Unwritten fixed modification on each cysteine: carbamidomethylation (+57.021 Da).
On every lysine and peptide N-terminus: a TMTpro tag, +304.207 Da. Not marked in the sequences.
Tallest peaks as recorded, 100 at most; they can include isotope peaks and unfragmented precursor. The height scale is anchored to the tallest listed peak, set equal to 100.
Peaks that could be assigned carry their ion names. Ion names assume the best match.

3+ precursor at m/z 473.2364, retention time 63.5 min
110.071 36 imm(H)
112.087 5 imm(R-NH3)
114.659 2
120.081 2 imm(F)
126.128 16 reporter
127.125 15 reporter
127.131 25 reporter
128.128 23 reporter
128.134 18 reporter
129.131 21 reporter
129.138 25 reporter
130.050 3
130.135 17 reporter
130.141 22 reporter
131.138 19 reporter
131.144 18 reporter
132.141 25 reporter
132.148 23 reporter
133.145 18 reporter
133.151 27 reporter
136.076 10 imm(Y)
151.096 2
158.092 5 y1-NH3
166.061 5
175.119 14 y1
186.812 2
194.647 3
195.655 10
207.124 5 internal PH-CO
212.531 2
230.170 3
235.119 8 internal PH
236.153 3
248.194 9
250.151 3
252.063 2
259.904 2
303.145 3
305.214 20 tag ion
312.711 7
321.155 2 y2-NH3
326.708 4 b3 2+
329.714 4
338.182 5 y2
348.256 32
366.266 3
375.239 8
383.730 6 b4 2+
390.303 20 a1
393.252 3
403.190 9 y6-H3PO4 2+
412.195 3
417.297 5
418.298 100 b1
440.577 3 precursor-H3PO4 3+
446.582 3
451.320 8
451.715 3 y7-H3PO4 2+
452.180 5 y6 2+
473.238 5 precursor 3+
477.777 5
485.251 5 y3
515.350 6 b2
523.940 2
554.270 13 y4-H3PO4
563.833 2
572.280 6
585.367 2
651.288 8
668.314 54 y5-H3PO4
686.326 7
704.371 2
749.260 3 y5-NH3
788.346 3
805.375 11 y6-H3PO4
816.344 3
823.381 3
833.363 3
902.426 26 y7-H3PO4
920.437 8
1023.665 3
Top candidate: IPHNS[+79.9663]FYR 99%
Chemical formula: C56[13C]7H94N15[15N]2O18P
Matched intensity: 79%
Bonds covered: 7 of 7
From protein: Monoacylglycerol lipase ABHD6 (Abhd6, Q5XI64)
Location: 237-244
Residues whose order the peaks leave open: none

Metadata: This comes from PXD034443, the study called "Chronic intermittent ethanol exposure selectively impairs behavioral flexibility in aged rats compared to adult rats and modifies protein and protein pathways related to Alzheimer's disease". The sample was taken from Rattus norvegicus. Sample conditions: material: hippocampus; time: aged (70 weeks old at start); extract: phosphopeptide enrichment; tmt mix: ethanol gavage and water gavage rats; fraction: 4. The digest was prepared with trypsin. MS instrument: Q Exactive HF.